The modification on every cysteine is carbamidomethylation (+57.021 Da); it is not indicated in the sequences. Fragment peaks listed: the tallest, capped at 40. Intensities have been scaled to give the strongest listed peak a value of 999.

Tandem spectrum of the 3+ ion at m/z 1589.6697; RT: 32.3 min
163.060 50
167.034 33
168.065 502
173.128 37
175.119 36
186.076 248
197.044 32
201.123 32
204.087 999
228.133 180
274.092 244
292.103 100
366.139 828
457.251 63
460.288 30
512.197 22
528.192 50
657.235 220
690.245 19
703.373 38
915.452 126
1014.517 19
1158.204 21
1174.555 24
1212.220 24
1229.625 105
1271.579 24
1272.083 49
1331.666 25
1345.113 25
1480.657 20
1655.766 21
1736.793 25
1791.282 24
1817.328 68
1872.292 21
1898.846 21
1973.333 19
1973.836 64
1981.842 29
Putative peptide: no confident match

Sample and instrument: Sample details: material: serum. For digestion, trypsin was used. Fragmentation = HCD.